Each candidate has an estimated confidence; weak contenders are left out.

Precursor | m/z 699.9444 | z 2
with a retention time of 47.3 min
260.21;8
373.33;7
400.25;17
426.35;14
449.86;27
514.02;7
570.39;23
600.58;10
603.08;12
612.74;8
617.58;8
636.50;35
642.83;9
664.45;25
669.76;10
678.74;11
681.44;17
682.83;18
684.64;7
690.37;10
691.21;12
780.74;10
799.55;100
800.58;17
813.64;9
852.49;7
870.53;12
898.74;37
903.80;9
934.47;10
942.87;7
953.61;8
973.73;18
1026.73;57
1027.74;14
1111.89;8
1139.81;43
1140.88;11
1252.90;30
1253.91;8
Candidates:
#1 [Carbamidomethyl]-RLVPLYVQLLK, 0.60
Precursor neutral mass: 1397.874 Da
Identified fragments:
y2 260.21
y3 373.33
b3 426.35
b7^2+ 449.86
b8^2+ 514.02
y5 600.58
b5 636.50
p-H2O^2+ 691.21
b6 799.55
b6 13C 800.58
b7 898.74
y8 973.73
b8 1026.73
b8 13C 1027.74
b9 1139.81
b9 13C 1140.88
b10 1252.90
b10 13C 1253.91

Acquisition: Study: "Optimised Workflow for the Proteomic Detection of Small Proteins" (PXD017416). This one is from Bacillus subtilis subsp. subtilis str. 168. Conditions of this sample: strain: 168 trp+; material: cells (intracellular proteins); extract: Lys-C digest; method: LTQ Orbitrap Elite, CID. The data were collected using CID fragmentation. The fragment scans are low resolution (about ±0.5 m/z).